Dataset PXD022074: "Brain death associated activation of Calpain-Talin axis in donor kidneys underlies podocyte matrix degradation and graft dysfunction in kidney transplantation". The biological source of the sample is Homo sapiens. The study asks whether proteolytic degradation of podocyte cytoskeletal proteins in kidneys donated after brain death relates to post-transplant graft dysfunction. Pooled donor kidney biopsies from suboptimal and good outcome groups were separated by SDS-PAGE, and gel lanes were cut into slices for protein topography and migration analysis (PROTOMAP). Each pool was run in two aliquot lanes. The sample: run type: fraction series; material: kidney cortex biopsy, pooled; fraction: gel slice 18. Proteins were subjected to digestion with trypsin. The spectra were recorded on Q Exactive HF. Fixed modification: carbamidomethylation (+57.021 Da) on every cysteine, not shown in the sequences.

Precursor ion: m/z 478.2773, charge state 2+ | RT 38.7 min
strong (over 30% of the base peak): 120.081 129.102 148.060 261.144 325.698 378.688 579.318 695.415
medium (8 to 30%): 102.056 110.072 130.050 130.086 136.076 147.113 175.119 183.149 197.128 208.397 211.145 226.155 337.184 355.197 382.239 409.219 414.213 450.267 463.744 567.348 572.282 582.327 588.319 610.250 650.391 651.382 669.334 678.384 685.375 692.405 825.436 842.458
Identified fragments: immonium E (102.056) | y1-H2O (130.050) | y1 (148.060) | a2 (183.149) | b2 (211.145) | y2 (261.144) | int(PKE-H2O) (337.184) | int(PKE) (355.197) | b4-H2O (450.267) | b5 (567.348) | int(PKEVQ) (582.327) | b6-NH3 (678.384) | b6 (695.415) | y7-NH3 (825.436) | y7 (842.458)
Peptide: LPKEVQLE
Confidence in the match: confident
Other contenders: none found
PTMs: none | Formula: C43H74N10O14 | Monoisotopic mass: 954.5386 Da | Share of listed intensity explained: 42% | Bonds covered: 5 of 7 | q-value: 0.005 | Protein match: Latexin (LXN, Q9BS40) | Neutral mass: 954.540 Da | Order not fixed by the main ion series: K3-V5